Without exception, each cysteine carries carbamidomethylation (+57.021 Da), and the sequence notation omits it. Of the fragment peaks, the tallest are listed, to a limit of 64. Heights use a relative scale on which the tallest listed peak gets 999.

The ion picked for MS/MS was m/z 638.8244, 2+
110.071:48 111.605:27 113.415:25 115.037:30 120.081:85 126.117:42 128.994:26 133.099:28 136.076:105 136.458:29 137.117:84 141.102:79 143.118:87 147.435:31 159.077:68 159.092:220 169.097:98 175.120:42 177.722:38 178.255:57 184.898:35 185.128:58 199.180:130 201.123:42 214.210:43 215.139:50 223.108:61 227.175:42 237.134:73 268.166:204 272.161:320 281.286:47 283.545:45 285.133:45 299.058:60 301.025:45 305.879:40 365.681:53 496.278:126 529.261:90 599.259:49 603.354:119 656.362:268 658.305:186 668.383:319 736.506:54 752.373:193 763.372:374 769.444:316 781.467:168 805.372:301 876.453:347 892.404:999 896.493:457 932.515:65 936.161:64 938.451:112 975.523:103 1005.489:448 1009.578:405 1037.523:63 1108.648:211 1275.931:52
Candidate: TGLLSFEESQR(+10)
Confidence: very high
Modified residues: a heavy SILAC label on R11; Molecular formula: C48[13C]6H87N11[15N]4O20; Calculated monoisotopic mass: 1275.6334 Da; Share of listed intensity explained: 30%; Bond coverage: 7 of 10; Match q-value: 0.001; Protein match: Large subunit GTPase 1 homolog (LSG1, Q9H089); Residues: 89-99; Measured neutral mass: 1275.634 Da; Order not shown by the fragments: T1-G2, E8-Q10
Peak identities:
imm(F): 120.081
b(2): 159.077
y(1): 185.128
b(3): 272.161
y(4): 529.261
y(5): 658.305
y(6): 805.372
y(7): 892.404
y(8): 1005.489

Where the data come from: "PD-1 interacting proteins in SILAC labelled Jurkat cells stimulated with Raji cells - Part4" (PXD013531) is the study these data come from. The sample under study is from Homo sapiens. Experimental condition: strain: Jurkat T cells with heavy-labelled Raji B cells; material: PD-1-OST affinity-purified complexes from cell lysate; extract: Strep-Tactin affinity purification. Enzyme: trypsin. MS/MS acquired on Orbitrap Fusion Lumos. Fragment m/z values are singly charged equivalents where a charge could be assigned, and as recorded otherwise.